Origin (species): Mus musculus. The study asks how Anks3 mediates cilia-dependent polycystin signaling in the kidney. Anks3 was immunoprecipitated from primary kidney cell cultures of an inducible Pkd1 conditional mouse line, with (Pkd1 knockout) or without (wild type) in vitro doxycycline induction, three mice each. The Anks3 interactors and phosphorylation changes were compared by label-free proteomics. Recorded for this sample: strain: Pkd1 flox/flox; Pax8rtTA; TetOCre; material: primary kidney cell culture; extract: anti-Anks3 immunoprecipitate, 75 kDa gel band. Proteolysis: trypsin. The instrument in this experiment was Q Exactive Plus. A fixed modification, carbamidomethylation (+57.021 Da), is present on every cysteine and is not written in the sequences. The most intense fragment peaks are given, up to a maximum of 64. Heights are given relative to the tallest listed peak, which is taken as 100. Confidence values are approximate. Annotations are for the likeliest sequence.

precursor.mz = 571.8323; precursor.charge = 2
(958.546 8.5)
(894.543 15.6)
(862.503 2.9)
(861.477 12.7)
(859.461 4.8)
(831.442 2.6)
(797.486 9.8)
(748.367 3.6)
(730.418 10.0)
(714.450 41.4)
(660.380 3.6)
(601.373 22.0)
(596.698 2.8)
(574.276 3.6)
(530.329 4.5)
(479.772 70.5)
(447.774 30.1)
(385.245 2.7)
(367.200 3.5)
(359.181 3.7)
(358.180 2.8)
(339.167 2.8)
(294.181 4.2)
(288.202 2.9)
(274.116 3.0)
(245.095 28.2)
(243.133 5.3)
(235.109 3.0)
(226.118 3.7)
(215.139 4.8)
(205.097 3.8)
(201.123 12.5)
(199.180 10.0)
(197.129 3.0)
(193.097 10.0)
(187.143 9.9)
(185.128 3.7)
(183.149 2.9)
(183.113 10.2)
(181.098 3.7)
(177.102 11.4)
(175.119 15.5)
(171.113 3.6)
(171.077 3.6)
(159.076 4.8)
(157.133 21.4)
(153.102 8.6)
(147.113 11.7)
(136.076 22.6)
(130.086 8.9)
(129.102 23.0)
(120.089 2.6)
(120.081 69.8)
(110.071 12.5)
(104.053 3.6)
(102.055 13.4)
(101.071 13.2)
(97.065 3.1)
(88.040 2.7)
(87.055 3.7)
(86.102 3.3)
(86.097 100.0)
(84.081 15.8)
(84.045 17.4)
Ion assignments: y1 +R at 175.12 | y2 +I at 288.20 | y4 +EI at 530.33 | y6 +IA at 714.45 | y8 +PM[+15.9949] at 958.55 | y8(2+) at 479.77 | b2 +AL at 185.13 | y7-CH4SO at 797.49 | y8-CH4SO at 894.54 | y8-CH4SO(2+) at 447.77 | a2 at 157.13 | internal LPM[+15.9949] at 358.18 | Imm-E-H2O at 84.05 | Imm-L/I at 86.10 | Imm-E at 102.06 | Imm-M at 104.05
Proposed peptide: ALPM[+15.9949]IAEIIR
P(correct): 99%
Mods: oxidation on M4
Chemical formula: C51H91N13O14S
Precursor mass error: -2.5 ppm
Explained intensity: 46%
Bonds covered: 5 of 9
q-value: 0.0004